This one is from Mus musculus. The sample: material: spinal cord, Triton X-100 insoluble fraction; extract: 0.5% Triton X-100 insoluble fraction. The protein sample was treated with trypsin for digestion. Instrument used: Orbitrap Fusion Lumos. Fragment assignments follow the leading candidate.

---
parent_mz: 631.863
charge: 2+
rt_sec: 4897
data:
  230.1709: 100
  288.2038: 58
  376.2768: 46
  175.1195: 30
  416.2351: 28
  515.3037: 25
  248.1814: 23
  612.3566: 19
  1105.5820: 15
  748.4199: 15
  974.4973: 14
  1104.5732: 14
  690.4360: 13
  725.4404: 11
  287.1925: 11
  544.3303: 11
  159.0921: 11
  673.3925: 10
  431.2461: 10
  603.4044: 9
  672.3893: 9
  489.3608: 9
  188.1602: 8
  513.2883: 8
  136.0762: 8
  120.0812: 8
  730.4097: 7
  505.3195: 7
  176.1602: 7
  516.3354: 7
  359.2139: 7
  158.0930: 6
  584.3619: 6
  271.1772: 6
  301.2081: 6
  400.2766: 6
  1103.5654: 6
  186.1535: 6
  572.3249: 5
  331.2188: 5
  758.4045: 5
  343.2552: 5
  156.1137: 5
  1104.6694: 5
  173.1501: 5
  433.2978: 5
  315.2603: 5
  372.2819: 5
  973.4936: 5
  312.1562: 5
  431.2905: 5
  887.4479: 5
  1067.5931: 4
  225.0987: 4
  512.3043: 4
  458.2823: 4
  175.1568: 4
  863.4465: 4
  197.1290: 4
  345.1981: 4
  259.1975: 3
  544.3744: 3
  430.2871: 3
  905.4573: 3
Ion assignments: y1+ (376.2768); y2+ (505.3195); y4+ (748.4199); y5+ (863.4465); b1+ (287.1925); b2+ (400.2766); b3+ (515.3037); b4+ (572.3249); b5+ (758.4045); b6+ (887.4479); y3-H2O+ (673.3925); y4-H2O+ (730.4097); a1+ (259.1975); a2+ (372.2819); imm. W (159.0921); cleaved tag (230.1709)
ID: [TMT6plex]-GLDGWEK[TMT6plex] (almost certain)
Modified residues: a TMT 6/10/11-plex tag on the N-terminus and a TMT 6/10/11-plex tag on K7
Theoretical neutral mass: 1261.7072 Da
Explained intensity: 37%
From protein: Adenylosuccinate synthetase isozyme 2 (Adss2, P46664)
Location: 119-125
Species: Mus musculus
Precursor neutral mass: 1261.711 Da
Order not fixed by the main ion series: none
Another precursor seems to contribute: [TMT6plex]-GSGIQWDLR, charge 2, m/z 630.85; its peaks: y1+ (175.1195); y2+ (288.2038); b3+ (431.2461); b4+ (544.3303); b5+ (672.3893); b7+ (973.4936)